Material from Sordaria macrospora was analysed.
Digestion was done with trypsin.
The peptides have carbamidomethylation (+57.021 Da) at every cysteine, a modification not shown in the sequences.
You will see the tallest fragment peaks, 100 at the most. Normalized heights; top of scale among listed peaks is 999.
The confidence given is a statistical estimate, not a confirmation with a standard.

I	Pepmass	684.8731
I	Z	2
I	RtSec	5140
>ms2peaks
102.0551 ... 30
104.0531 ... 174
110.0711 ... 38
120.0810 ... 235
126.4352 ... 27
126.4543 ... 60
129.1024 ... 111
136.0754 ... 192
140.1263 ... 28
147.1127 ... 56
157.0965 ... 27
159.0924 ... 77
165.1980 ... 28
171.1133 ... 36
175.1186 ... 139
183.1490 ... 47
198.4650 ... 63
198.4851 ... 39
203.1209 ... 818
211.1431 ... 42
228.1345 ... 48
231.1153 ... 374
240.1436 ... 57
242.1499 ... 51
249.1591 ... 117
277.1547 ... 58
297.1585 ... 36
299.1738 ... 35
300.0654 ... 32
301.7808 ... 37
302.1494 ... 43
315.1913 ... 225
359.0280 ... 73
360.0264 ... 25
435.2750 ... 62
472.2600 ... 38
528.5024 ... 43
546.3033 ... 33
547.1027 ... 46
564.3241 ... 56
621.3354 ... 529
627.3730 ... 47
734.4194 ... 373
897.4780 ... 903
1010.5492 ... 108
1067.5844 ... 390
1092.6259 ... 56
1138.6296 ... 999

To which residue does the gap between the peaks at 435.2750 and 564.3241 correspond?
The gap equals 129.0491 and corresponds to glutamate (E), which has a residue mass of 129.0426.

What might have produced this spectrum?
MVAGLYLGEIFR
Posterior probability: 0.99

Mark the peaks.
175.1186 y1, 435.2750 y3, 564.3241 y4, 621.3354 y5, 734.4194 y6, 897.4780 y7, 1010.5492 y8, 1067.5844 y9, 1138.6296 y10, 231.1153 b2, 302.1494 b3, 472.2600 b5, 546.3033 y4-H2O, 203.1209 a2, 171.1133 internal-VA, 228.1345 internal-VAG, 242.1499 internal-AGL, 249.1591 internal-LY-CO, 277.1547 internal-LY, 102.0551 E immonium, 104.0531 M immonium, 120.0810 F immonium, 136.0754 Y immonium